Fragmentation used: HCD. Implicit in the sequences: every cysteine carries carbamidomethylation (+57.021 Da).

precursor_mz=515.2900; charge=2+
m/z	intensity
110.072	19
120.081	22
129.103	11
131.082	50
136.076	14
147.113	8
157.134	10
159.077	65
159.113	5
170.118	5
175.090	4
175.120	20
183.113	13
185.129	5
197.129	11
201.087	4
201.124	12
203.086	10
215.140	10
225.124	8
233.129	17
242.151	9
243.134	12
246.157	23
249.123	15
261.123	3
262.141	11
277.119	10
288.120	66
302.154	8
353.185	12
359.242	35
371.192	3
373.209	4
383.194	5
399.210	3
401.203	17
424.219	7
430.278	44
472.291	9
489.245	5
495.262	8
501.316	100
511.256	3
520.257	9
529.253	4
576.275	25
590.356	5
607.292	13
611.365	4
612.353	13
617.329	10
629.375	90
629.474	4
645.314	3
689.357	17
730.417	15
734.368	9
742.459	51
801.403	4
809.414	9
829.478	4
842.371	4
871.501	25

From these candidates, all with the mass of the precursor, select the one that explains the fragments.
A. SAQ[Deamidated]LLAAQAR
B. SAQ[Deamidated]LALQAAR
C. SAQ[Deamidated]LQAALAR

C

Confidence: confident, 99%
Assigned peaks: {"a2": 131.082, "int AL-CO": 157.134, "b2": 159.077, "y1": 175.120, "int AL": 185.129, "int AQ[Deamidated]": 201.087, "int Q[Deamidated]L-CO": 215.140, "int LQ": 242.151, "int Q[Deamidated]L": 243.134, "y2": 246.157, "b3": 288.120, "y3": 359.242, "int Q[Deamidated]LQ": 371.192, "a4": 373.209, "b4-H2O": 383.194, "b4": 401.203, "y4": 430.278, "y5": 501.316, "b5-H2O": 511.256, "y6-NH3": 612.353, "y6": 629.375, "y7": 742.459, "y8": 871.501}